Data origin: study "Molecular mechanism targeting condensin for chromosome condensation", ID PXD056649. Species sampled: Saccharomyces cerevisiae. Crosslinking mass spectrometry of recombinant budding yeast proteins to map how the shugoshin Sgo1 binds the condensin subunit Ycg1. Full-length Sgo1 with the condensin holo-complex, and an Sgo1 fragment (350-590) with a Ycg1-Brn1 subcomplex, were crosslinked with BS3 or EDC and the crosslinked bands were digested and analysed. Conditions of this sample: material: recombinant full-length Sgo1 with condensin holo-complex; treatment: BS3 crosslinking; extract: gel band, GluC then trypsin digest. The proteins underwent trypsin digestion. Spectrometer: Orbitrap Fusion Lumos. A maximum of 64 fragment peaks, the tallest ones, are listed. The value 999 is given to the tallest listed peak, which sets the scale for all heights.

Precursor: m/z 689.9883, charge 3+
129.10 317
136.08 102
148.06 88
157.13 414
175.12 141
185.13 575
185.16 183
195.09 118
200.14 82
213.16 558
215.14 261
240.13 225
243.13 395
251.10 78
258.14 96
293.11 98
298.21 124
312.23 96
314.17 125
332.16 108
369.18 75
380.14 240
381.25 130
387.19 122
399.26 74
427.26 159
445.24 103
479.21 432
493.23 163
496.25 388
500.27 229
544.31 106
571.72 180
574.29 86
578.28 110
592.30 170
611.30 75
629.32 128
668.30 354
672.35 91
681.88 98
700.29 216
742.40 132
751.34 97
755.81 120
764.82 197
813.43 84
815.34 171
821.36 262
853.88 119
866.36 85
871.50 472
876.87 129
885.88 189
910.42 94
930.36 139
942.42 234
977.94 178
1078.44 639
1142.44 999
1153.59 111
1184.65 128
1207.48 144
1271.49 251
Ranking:
1. IALEIEKEPDDM(ox)GDGYTR, confident
Modified residues: oxidation on M12 | Bonds covered: 13 of 17 | Protein's organism: Saccharomyces cerevisiae | Neutral mass: 2066.943 Da | Residues the ladder does not order: P9-D10, G13-D14, G15-T17
Fragment ions:
129.10 317 unknown
136.08 102 immonium Y
148.06 88 unknown
157.13 414 a2
175.12 141 y1
185.13 575 b2
185.16 183 unknown
195.09 118 unknown
200.14 82 unknown
213.16 558 unknown
215.14 261 internal-LE-CO
240.13 225 internal-EK-H2O
243.13 395 internal-LE
251.10 78 unknown
258.14 96 internal-EK
293.11 98 unknown
298.21 124 b3
312.23 96 unknown
314.17 125 internal-ALE
332.16 108 unknown
369.18 75 internal-EKE-H2O
380.14 240 unknown
381.25 130 unknown
387.19 122 internal-EKE
399.26 74 a4
427.26 159 b4
445.24 103 unknown
479.21 432 unknown
493.23 163 unknown
496.25 388 y4
500.27 229 internal-EIEK
544.31 106 unknown
571.72 180 y10(2+)
574.29 86 unknown
578.28 110 unknown
592.30 170 unknown
611.30 75 unknown
629.32 128 unknown
668.30 354 y6
672.35 91 unknown
681.88 98 unknown
700.29 216 y12(2+)
742.40 132 unknown
751.34 97 y7-CH4SO
755.81 120 y13-H2O(2+)
764.82 197 y13(2+)
813.43 84 unknown
815.34 171 y7
821.36 262 y14(2+)
853.88 119 y15-CH4SO(2+)
866.36 85 y8-CH4SO
871.50 472 unknown
876.87 129 y15-H2O(2+)
885.88 189 y15(2+)
910.42 94 y16-CH4SO(2+)
930.36 139 y8
942.42 234 y16(2+)
977.94 178 y17(2+)
1078.44 639 y10-CH4SO
1142.44 999 y10
1153.59 111 unknown
1184.65 128 unknown
1207.48 144 y11-CH4SO
1271.49 251 y11